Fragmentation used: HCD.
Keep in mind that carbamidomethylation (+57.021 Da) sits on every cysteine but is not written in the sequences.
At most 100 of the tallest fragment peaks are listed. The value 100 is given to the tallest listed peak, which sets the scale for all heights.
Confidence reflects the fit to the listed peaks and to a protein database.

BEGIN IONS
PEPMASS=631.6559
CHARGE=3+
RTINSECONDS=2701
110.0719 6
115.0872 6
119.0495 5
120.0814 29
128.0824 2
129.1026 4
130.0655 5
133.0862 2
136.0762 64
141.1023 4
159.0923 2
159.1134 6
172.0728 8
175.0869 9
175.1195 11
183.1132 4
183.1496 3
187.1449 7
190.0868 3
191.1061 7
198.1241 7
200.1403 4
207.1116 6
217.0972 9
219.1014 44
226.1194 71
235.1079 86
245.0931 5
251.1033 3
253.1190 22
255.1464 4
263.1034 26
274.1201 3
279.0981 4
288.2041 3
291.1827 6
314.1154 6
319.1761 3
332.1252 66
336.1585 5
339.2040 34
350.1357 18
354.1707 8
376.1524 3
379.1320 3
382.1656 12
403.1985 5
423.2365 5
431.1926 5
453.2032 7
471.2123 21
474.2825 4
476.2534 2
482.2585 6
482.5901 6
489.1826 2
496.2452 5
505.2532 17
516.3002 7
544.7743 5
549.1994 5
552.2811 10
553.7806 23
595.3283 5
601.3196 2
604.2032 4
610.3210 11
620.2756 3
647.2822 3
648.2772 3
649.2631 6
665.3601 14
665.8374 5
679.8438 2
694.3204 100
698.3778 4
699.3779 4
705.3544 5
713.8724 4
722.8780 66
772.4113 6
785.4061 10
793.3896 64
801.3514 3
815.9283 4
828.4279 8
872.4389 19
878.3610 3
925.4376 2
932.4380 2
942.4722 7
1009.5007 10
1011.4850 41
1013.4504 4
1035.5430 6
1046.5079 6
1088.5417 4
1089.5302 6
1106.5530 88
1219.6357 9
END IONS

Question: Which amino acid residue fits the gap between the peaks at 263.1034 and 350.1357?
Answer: It works out to 87.0323, which fits serine (S) (residue mass 87.0320).

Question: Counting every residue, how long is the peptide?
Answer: It contains 16 residues.

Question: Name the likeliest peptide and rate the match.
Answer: DFSVPQLPHSSSHWLR - near certain

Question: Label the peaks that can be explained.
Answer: 175.1195: y1, 288.2041: y2, 474.2825: y3, 698.3778: y5, 785.4061: y6, 872.4389: y7, 1009.5007: y8, 505.2532: y8^2+, 1106.5530: y9, 553.7806: y9^2+, 1219.6357: y10, 610.3210: y10^2+, 722.8780: y12^2+, 772.4113: y13^2+, 815.9283: y14^2+, 263.1034: b2, 350.1357: b3, 496.2452: y8-H2O^2+, 1088.5417: y9-H2O, 1089.5302: y9-NH3, 544.7743: y9-H2O^2+, 601.3196: y10-H2O^2+, 665.8374: y11-NH3^2+, 713.8724: y12-H2O^2+, 245.0931: b2-H2O, 332.1252: b3-H2O, 431.1926: b4-H2O, 235.1079: a2, 198.1241: int PQ-CO, 226.1194: int PQ, 339.2040: int PQL, 110.0719: immonium H, 120.0814: immonium F, 159.0923: immonium W

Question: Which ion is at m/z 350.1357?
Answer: The annotation at m/z 350.1357 is b3, which stands for the first 3 residues (DFS), charge 1+.

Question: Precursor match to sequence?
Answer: Expected m/z 631.6516; deviation +6.8 ppm.